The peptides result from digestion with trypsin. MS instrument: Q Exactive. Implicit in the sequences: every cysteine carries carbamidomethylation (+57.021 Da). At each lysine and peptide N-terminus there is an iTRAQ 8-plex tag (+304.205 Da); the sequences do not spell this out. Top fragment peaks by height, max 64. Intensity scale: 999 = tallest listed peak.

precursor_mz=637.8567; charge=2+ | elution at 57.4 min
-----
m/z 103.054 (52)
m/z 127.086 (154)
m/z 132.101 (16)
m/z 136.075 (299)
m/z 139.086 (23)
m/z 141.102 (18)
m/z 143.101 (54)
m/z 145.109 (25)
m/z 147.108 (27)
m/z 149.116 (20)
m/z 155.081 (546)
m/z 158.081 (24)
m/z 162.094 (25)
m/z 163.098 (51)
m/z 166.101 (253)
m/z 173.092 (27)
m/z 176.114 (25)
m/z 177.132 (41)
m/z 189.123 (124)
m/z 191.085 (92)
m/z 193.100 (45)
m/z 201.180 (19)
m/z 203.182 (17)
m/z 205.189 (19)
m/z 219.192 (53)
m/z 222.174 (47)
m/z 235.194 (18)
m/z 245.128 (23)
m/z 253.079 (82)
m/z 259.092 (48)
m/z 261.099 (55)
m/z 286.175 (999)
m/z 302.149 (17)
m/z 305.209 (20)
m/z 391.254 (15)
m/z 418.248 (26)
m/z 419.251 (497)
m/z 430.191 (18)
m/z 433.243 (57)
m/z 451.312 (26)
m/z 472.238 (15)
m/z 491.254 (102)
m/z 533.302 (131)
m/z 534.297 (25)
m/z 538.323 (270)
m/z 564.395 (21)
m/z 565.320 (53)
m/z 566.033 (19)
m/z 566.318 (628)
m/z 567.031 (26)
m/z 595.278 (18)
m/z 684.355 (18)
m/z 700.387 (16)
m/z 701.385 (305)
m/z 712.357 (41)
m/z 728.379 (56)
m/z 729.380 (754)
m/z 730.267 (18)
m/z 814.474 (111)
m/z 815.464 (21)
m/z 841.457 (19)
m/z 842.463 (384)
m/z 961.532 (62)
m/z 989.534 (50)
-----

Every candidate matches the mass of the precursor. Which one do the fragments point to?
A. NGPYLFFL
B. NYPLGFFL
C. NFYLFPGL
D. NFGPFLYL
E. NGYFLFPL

Result: C, NFYLFPGL. Tally of matched b and y ions: 2 for A, 2 for B, 9 for C, 3 for D and 2 for E.

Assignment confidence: secure, 99%
Peak labels:
286.175,y3
729.380,b3
566.318,b2
155.081,PG internal
419.251,b1
842.463,b4
701.385,a3
136.075,immonium Y
538.323,a2
127.086,PG-CO internal
189.123,y2
814.474,a4
433.243,y4
989.534,b5
712.357,b3-NH3
245.128,FP internal
305.209,intact tag
302.149,FPG internal
132.101,y1
391.254,a1